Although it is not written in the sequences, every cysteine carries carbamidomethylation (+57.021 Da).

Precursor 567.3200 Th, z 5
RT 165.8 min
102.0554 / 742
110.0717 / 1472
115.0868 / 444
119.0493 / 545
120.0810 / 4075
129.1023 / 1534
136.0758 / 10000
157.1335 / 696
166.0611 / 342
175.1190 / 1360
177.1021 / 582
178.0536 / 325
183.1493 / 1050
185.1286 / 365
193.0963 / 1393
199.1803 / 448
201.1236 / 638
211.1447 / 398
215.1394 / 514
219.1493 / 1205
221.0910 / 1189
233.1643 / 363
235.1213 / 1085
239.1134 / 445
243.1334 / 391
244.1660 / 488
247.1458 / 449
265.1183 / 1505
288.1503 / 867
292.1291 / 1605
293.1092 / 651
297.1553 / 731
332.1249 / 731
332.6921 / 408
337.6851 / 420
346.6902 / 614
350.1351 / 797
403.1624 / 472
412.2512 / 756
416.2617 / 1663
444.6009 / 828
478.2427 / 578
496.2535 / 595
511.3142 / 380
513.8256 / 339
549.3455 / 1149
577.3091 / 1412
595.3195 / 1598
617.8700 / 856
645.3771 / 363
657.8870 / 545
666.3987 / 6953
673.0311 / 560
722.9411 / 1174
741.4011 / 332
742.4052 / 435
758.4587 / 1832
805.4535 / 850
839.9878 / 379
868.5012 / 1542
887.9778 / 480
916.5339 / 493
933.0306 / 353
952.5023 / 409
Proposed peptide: GVTHTVPIYEGYALPHAILRLDLAGR
Reliability: 90%
Modified residues: none
Elemental formula: C130H206N36O35
Calculated monoisotopic mass: 2831.5446 Da
Explained intensity: 73%
Stretches of unproven order: G1-T5, I18-D22, L23-G25
Peak identities:
102.06  imm(E)
110.07  imm(H)
129.10  a2
136.08  imm(Y)
157.13  internal-AL-CO
175.12  y1
183.15  internal-PI-CO
185.13  internal-AL
193.10  internal-GY-CO
201.12  internal-VT
211.14  internal-PI
221.09  internal-GY
235.12  internal-PH
239.11  internal-TH
292.13  internal-GYA
332.12  internal-YEG-H2O
337.69  b7-H2O++
346.69  b7++
350.14  internal-YEG
412.25  y11+++
416.26  y4
444.60  y12+++
478.24  b5-H2O
496.25  b5
513.83  y9++
549.35  y10++
577.31  b6-H2O
595.32  b6
617.87  y11++
657.89  y12-NH3++
666.40  y12++
722.94  y13++
758.46  y14++
805.45  b8
839.99  y15++
868.50  y16++
933.03  y17++

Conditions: Organism: Homo sapiens. Sample details: material: peripheral blood mononuclear cells; treatment: inflammatory stimulation plus dexamethasone; extract: nuclear proteins; method: Q Exactive LC-MS/MS. Peptide fragmentation: HCD.